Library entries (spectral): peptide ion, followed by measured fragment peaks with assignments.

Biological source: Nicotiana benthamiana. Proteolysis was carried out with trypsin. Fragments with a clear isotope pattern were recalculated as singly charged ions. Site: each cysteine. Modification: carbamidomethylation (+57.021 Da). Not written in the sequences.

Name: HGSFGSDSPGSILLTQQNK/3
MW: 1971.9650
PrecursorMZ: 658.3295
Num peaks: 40
110.071 7 Imm-H
120.081 9 Imm-F
129.102 18 y1-H2O
136.076 5
147.113 8 y1
175.119 6
199.180 5
224.103 6
233.165 7
261.157 8 y2
517.272 4 y4
618.319 26 y5
688.268 8 b7
728.331 5
731.405 26 y6
757.289 8 b8-H2O
775.300 25 b8
799.368 15
844.489 22 y7
855.361 5
873.925 5
898.432 6
929.371 8 b10
957.571 4 y8
963.467 9
998.395 29 b11-H2O
1016.405 17 b11
1055.481 13
1111.479 14 b12-H2O
1129.491 10 b12
1198.677 7 y11
1315.730 100
1540.768 10
1604.768 17
1651.777 6
1682.841 4
1748.833 45
1845.886 24
1955.963 4
1973.979 21
Confidence: 99%